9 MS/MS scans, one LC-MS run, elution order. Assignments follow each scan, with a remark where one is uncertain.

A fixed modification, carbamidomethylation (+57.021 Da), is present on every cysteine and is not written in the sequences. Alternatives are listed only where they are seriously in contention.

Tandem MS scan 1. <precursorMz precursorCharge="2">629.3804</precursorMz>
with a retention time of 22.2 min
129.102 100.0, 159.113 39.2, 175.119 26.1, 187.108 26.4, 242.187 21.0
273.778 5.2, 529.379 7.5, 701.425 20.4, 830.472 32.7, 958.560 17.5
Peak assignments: 159.11 = a2, 175.12 = y1, 187.11 = b2, 242.19 = internal LK, 529.38 = y4, 701.43 = y6, 830.47 = y7, 958.56 = y8
Sequences that fit:
#1 SVLKEGDILKR [almost certain, 99%]

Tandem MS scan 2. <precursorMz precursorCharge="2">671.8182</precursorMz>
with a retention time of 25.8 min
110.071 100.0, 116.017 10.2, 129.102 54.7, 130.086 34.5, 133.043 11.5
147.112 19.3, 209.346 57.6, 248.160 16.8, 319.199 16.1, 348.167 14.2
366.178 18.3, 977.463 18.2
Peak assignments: 110.07 = immonium H, 129.10 = y1-H2O, 130.09 = y1-NH3, 147.11 = y1, 248.16 = y2, 319.20 = y3, 348.17 = b3-H2O, 366.18 = b3, 977.46 = y8
Sequences that fit:
#1 EVHWDDEIATK [highly likely, 90%]

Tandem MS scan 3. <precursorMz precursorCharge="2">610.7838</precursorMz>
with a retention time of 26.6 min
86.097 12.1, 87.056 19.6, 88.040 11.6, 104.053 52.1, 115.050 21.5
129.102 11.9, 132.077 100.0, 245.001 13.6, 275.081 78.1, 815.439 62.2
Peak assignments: 86.10 = immonium L/I, 87.06 = a1, 104.05 = immonium M, 129.10 = y1-H2O, 275.08 = b2, 815.44 = y7
Sequences that fit:
#1 NCMPACNILK [about even, 60%]
#2 none of these [about even, 40%]

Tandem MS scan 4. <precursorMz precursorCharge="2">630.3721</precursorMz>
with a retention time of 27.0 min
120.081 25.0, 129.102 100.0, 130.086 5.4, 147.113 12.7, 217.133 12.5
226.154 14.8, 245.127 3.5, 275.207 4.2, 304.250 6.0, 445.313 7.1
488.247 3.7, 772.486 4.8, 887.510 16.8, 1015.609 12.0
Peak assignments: 120.08 = immonium F, 129.10 = y1-H2O, 130.09 = y1-NH3, 147.11 = y1, 217.13 = a2, 226.15 = internal PK, 245.13 = b2, 275.21 = y2, 445.31 = y4, 488.25 = b4, 772.49 = y7, 887.51 = y8, 1015.61 = y9
Sequences that fit:
#1 FPKDVLDGLKK [almost certain, 99%]

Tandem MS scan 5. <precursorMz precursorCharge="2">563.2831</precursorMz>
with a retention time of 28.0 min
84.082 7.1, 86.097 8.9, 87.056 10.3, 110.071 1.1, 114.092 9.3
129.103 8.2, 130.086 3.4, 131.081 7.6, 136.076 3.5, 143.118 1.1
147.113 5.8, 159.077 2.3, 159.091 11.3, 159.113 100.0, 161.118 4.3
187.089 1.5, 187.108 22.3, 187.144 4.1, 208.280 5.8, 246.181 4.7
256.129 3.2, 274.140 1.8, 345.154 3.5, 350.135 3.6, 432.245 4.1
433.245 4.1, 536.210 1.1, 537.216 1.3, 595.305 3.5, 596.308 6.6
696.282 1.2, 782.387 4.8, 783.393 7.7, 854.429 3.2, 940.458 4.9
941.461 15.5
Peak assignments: 84.08 = immonium K-NH3, 129.10 = y1-H2O, 130.09 = y1-NH3, 131.08 = internal SA-CO, 136.08 = immonium Y, 147.11 = y1, 159.08 = internal SA, 159.09 = immonium W, 159.11 = a2, 187.11 = b2, 246.18 = y2, 256.13 = b3-H2O, 274.14 = b3, 345.15 = internal SAW, 350.14 = internal YGE, 432.25 = y4, 536.21 = internal WYGE, 595.31 = y5
Sequences that fit:
#1 SVSAWYGEVK [almost certain, 99%]

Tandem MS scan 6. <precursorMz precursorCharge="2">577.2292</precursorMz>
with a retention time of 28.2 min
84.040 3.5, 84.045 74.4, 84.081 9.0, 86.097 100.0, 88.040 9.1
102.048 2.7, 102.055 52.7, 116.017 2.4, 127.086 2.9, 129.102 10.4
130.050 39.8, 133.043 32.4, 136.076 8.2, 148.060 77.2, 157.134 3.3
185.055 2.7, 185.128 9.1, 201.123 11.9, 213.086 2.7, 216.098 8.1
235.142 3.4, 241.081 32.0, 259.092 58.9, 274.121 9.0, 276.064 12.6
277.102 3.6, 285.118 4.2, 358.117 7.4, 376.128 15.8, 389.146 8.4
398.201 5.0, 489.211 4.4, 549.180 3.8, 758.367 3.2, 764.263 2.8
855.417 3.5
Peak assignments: 84.05 = immonium E-H2O, 86.10 = immonium L/I, 88.04 = immonium D, 102.06 = immonium E, 130.05 = y1-H2O, 133.04 = immonium C(cam), 148.06 = y1, 216.10 = b2, 259.09 = y2-H2O, 274.12 = internal CL, 276.06 = internal CD, 277.10 = y2, 358.12 = b3-H2O, 376.13 = b3, 389.15 = internal LCD, 489.21 = b4, 549.18 = internal CLCD, 764.26 = b6
Sequences that fit:
#1 NTCLCDIEE [almost certain, 99%]

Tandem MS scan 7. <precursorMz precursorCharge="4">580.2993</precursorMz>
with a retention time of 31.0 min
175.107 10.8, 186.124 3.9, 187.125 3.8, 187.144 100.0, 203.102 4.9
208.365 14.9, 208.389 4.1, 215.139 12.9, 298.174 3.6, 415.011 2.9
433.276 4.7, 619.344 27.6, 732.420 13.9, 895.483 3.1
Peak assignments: 175.11 = internal TT-CO, 186.12 = internal GK, 187.14 = a2, 203.10 = internal TT, 215.14 = b2, 298.17 = b3-H2O, 433.28 = y4, 619.34 = y6, 732.42 = y7, 895.48 = y8
Sequences that fit:
#1 TLTTISEKSADEFYLGETGKK [highly likely, 90%]

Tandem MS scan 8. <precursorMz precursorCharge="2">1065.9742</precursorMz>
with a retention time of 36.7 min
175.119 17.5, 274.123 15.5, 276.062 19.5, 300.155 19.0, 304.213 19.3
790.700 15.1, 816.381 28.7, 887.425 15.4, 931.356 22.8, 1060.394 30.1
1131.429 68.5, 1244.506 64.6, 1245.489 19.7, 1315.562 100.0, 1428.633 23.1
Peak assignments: 175.12 = y1, 274.12 = internal IC, 276.06 = internal CD, 300.16 = b3, 816.38 = b7, 887.43 = b8, 931.36 = y6, 1060.39 = y7, 1131.43 = y8, 1244.51 = y9, 1315.56 = y10, 1428.63 = y11
Sequences that fit:
#1 GEICDKLALAELCCYCR [almost certain, 99%]

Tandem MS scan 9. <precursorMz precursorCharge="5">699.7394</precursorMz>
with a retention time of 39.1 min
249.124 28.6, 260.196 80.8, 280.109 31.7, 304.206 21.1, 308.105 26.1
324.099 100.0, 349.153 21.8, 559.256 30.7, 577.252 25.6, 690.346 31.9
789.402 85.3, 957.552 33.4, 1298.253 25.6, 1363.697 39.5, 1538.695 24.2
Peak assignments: 260.20 = y2, 280.11 = internal CF-CO, 308.11 = internal CF, 324.10 = internal YC, 690.35 = b6, 789.40 = b7, 957.55 = y8, 1363.70 = y11
Sequences that fit:
#1 IVEFSNVIYCFCPEHHVYENPEIKTEIK [about even, 60%]
#2 none of these [about even, 40%]

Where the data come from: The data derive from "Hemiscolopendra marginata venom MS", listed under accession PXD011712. Source species: Hemiscolopendra marginata. Proteomic characterisation of whole venom from two individual centipedes (Hemiscolopendra marginata). Each venom was trypsin-digested, spiked with E. coli protein standards and run in technical triplicate for label-free quantification. Proteolysis: trypsin. The instrument in this experiment was Q Exactive.